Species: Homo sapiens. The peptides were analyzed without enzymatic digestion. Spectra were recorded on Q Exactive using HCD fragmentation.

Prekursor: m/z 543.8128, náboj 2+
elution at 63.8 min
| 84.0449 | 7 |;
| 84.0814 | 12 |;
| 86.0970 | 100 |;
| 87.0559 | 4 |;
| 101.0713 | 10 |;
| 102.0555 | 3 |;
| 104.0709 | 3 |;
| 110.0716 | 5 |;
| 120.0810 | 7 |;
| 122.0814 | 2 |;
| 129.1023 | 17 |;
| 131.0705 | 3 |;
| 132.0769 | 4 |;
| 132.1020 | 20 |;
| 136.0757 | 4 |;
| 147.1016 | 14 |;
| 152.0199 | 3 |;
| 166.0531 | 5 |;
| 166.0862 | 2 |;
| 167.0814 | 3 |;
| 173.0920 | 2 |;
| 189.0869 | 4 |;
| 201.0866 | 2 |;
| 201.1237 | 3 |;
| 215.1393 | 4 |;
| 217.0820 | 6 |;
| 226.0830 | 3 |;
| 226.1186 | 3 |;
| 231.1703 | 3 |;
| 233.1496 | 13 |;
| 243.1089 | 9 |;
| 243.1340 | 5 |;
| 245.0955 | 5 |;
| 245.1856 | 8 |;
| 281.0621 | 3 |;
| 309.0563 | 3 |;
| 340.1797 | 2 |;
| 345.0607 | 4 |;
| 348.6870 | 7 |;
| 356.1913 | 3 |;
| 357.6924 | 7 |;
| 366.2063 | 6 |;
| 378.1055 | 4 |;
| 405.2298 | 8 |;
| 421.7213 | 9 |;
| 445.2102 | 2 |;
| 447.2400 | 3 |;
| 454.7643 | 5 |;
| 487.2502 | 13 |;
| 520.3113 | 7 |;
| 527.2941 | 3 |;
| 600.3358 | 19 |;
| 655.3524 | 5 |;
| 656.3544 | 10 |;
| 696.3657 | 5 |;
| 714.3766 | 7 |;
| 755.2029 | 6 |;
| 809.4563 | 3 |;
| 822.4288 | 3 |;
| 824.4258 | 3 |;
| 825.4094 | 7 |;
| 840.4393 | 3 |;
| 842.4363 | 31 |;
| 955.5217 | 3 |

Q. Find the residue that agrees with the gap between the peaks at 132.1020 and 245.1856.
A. The gap equals 113.0836 and corresponds to leucine or isoleucine (L/I), which has a residue mass of 113.0841.

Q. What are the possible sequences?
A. KESAAINQIL (99%)

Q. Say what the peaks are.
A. y1 +L 132.1020, y2 +I 245.1856, b5 487.2502, b6 +I 600.3358, b7 +N 714.3766, b7 2+ 357.6924, b8 +Q 842.4363, b8 2+ 421.7213, b9 +I 955.5217, b7-H2O 696.3657, b7-H2O 2+ 348.6870, b8-H2O 824.4258, b8-NH3 825.4094, ES-CO internal 189.0869, ES internal 217.0820, NQ internal 243.1089, INQ internal 356.1913, imm. E-H2O 84.0449, imm. K-NH3 84.0814, imm. L/I 86.0970, imm. N 87.0559, imm. Q 101.0713, imm. E 102.0555

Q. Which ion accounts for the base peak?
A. m/z 86.0970 = imm. L/I; the immonium ion of leucine or isoleucine.

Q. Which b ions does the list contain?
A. b5, b6, b7, b8 and b9.

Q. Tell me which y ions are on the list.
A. y1 and y2.

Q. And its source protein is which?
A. Lymphoid enhancer-binding factor 1 (LEF1, Q9UJU2), residues 324 to 333; number of other genes with the same peptide: 3.